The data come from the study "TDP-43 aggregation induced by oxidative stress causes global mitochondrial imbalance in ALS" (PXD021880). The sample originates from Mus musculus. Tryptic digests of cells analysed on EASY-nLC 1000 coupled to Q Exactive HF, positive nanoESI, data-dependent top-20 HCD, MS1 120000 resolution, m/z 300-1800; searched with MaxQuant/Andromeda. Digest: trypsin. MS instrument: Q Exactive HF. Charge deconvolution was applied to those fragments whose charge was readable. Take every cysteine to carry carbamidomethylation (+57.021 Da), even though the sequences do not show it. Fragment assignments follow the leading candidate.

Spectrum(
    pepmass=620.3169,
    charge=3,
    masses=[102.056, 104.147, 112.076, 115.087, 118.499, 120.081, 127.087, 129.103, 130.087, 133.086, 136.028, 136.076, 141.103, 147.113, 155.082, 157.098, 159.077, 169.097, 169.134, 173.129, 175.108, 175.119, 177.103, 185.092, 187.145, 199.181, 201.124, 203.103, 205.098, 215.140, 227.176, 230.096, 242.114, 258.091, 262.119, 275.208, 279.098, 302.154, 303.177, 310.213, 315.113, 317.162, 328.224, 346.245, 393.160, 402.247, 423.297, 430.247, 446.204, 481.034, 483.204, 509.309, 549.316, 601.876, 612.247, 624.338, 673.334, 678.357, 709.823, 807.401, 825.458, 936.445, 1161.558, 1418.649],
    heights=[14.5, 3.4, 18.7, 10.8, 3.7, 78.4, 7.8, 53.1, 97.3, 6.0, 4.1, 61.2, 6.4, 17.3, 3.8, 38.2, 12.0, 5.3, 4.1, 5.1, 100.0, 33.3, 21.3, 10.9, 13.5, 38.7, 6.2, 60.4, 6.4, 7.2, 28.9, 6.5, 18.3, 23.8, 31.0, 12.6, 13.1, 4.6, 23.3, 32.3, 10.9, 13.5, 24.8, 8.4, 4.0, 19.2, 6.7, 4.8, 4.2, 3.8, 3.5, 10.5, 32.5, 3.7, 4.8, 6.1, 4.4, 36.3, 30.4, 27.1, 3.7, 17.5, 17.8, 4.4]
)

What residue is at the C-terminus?
Arginine (R)

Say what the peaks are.
120.081: imm. F, 199.181: a2, 678.357: y5, 175.119: y1, 549.316: y4, 310.213: b3-18, 709.823: y12(2+), 227.176: b2, 807.401: y6, 328.224: b3, 303.177: y2, 402.247: y3, 1161.558: y10, 936.445: y7, 102.056: imm. E, 315.113: internal PCG, 423.297: b4-18, 612.247: internal PCGPAE, 1418.649: y12, 483.204: internal PCGPA

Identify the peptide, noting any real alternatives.
LLTLPCGPAEEEFVQR (firm, 99%)

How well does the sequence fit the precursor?
The error is -0.3 ppm, given a calculated m/z of 620.3171.

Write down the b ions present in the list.
b2 and b3.